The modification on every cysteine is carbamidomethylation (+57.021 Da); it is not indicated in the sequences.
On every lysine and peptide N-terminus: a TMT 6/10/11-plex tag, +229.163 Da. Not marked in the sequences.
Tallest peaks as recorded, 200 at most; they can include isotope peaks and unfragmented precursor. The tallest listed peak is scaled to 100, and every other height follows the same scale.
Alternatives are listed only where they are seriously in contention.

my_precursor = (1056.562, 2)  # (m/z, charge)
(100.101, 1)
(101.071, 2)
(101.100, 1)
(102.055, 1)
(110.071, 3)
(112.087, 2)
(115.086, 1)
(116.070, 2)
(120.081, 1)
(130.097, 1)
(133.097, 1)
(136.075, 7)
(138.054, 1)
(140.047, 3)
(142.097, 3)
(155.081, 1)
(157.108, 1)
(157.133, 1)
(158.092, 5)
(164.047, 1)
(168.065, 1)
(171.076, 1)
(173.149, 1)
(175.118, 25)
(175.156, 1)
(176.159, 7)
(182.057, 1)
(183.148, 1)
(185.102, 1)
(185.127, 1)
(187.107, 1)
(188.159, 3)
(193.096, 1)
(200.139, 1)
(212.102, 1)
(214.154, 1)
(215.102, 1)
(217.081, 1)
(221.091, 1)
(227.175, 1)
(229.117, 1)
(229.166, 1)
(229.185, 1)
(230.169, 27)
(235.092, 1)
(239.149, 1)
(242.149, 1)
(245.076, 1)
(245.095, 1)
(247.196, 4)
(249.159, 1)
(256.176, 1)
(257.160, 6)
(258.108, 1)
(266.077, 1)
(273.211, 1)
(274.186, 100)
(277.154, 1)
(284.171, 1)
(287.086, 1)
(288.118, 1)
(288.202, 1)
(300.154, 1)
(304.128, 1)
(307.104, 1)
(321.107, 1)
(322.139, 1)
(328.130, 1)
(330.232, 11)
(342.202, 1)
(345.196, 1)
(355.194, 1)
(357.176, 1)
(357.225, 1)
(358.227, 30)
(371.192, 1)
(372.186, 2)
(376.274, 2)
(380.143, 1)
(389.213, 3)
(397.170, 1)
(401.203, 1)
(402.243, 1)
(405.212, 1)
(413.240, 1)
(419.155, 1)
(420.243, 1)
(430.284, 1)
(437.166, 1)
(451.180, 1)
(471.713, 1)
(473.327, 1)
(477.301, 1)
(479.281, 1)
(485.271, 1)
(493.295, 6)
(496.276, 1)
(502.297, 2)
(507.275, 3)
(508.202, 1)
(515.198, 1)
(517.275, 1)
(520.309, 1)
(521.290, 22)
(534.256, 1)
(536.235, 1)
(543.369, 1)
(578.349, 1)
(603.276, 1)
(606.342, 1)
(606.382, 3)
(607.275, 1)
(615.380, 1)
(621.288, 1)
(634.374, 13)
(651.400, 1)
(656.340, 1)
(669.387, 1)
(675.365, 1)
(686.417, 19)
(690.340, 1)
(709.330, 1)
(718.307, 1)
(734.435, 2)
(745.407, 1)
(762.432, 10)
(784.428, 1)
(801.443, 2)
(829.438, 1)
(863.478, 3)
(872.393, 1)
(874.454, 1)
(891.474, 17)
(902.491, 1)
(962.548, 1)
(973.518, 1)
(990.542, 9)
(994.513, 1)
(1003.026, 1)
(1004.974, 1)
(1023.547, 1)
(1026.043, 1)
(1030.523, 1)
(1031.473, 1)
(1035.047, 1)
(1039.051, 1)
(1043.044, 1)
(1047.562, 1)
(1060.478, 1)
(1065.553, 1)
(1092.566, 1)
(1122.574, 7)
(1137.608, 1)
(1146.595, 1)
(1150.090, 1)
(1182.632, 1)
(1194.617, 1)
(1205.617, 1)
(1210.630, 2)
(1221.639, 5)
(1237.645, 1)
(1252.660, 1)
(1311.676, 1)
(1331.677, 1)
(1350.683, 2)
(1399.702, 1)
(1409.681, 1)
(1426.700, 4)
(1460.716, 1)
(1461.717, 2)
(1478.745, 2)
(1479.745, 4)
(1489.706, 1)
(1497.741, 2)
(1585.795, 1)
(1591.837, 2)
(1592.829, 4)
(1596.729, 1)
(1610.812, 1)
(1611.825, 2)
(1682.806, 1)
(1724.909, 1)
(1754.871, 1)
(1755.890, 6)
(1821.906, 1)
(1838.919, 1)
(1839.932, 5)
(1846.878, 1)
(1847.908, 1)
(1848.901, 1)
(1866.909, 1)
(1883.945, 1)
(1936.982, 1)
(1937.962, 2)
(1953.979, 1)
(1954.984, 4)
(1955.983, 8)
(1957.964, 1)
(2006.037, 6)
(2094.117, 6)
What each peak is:
175.12  y1 +R
274.19  y2 +V
389.21  y3 +D
502.30  y4 +L
615.38  y5 +I
686.42  y6 +A
801.44  y7 +D
902.49  y8 +T
1065.55  y9 +Y
1122.57  y10 +G
1221.64  y11 +V
1350.68  y12 +E
1478.75  y13 +Q
1591.84  y14 +L
358.23  b1 +Q
521.29  b2 +Y
634.37  b3 +L
762.43  b4 +Q
891.47  b5 +E
990.54  b6 +V
1047.56  b7 +G
1210.63  b8 +Y
1311.68  b9 +T
1426.70  b10 +D
1497.74  b11 +A
1610.81  b12 +I
1838.92  b14 +LD
157.11  y1-H2O
158.09  y1-NH3
256.18  y2-H2O
257.16  y2-NH3
372.19  y3-NH3
485.27  y4-NH3
669.39  y6-NH3
1461.72  y13-NH3
745.41  b4-NH3
874.45  b5-NH3
973.52  b6-NH3
1409.68  b10-NH3
1821.91  b14-NH3
330.23  a1
493.30  a2
606.38  a3
734.44  a4
863.48  a5
962.55  a6
1182.63  a8
157.13  internal AI-CO
185.13  internal AI
187.11  internal DV-CO
193.10  internal GY-CO
214.15  internal LQ-CO
215.10  internal DV
217.08  internal TD
221.09  internal GY
227.18  internal IL
229.12  internal EV
242.15  internal LQ
249.16  internal YL-CO
258.11  internal QE
277.15  internal YL
288.12  internal TDA
300.15  internal DAI
304.13  internal GYT-H2O
322.14  internal GYT
342.20  internal ILD
357.18  internal QEV
371.19  internal LQE
380.14  internal YTD
401.20  internal TDAI
405.21  internal YLQ
413.24  internal DAIL
437.17  internal GYTD
451.18  internal YTDA
534.26  internal YLQE
101.07  Q immonium
102.06  E immonium
112.09  R-NH3 immonium
136.08  Y immonium
230.17  whole tag
Best match: QYLQEVGYTDAILDVR (prob. 0.99)
PTMs: only the fixed ones
Elemental formula: C92[13C]4H151N22[15N]O30
Theoretical neutral mass: 2111.1102 Da
Bonds covered: 15 of 15
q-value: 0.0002
Organism: Nematostella vectensis
Residues the ladder does not order: none

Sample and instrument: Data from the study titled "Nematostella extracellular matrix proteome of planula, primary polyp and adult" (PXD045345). Biological source: Nematostella vectensis. The sample: material: decellularized mesoglea (extracellular matrix). Proteins were digested with trypsin. Tandem mass spectra were obtained on Q Exactive.